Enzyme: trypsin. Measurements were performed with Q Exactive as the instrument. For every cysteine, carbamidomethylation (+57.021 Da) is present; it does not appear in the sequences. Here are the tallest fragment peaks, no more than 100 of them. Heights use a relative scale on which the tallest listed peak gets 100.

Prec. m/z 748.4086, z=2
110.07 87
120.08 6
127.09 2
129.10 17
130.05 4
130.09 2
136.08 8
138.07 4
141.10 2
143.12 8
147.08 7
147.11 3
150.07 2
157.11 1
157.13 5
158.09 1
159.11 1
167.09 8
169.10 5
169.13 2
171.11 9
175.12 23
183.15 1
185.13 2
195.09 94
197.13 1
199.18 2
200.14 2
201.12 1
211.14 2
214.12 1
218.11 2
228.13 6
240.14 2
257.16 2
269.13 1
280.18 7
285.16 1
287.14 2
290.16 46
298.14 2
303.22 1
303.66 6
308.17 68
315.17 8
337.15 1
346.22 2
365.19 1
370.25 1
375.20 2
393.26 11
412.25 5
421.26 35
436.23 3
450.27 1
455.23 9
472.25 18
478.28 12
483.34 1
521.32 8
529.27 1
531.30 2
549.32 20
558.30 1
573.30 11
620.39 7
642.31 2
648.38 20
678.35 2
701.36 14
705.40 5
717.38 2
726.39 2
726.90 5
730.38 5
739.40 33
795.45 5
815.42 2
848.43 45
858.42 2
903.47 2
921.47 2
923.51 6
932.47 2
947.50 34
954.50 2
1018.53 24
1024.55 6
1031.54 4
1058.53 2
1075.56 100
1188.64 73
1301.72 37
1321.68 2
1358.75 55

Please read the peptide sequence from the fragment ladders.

Precursor m/z = 748.4086, charge = 2+, neutral mass = 1494.803 Da.

In the y series, reading runs from the C-terminus and begins at water plus a proton (19.018):
y1 175.12: +156.10 = R
y3 375.20: +200.08 = a gap consistent with A + E
y4 472.25: +97.05 = P
y5 573.30: +101.05 = T
y6 701.36: +128.06 = Q
y7 848.43: +147.07 = F
y8 947.50: +99.07 = V
y9 1018.53: +71.03 = A
y10 1075.56: +57.03 = G
y11 1188.64: +113.08 = L/I
y12 1301.72: +113.08 = L/I
y13 1358.75: +57.03 = G
From the last y ion to the whole peptide (MH+): 137.06 = H

b series, read from the N-terminus, starting from a proton (1.007):
b2 195.09: +194.08 = a gap consistent with G + H
b3 308.17: +113.08 = L/I
b4 421.26: +113.09 = L/I
b5 478.28: +57.02 = G
b6 549.32: +71.04 = A
b7 648.38: +99.06 = V
b8 795.45: +147.07 = F
b9 923.51: +128.06 = Q
b10 1024.55: +101.04 = T

Sequence with mass gaps: HGLLGAVFQTP(200.08 Da)R. Any L could be I.

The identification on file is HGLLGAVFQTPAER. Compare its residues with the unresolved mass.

200.08 Da is AE, whose residues add up to 200.080.
Peptide mass: 1494.794 Da (calculated).

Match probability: 99%
Peaks accounted for:
- 110.07: imm. H
- 120.08: imm. F
- 141.10: internal PA-CO
- 143.12: internal GL-CO
- 157.11: y1-H2O
- 158.09: y1-NH3
- 167.09: a2
- 169.10: internal PA
- 171.11: internal GL
- 175.12: y1
- 195.09: b2
- 228.13: internal GAV
- 280.18: a3
- 287.14: y2-NH3
- 290.16: b3-H2O
- 298.14: internal PAE
- 308.17: b3
- 375.20: y3
- 393.26: a4
- 421.26: b4
- 455.23: y4-NH3
- 472.25: y4
- 478.28: b5
- 521.32: a6
- 529.27: y10-H2O++
- 531.30: b6-H2O
- 549.32: b6
- 573.30: y5
- 620.39: a7
- 648.38: b7
- 701.36: y6
- 739.40: parent-H2O++
- 795.45: b8
- 848.43: y7
- 923.51: b9
- 947.50: y8
- 1018.53: y9
- 1024.55: b10
- 1058.53: y10-NH3
- 1075.56: y10
- 1188.64: y11
- 1301.72: y12
- 1358.75: y13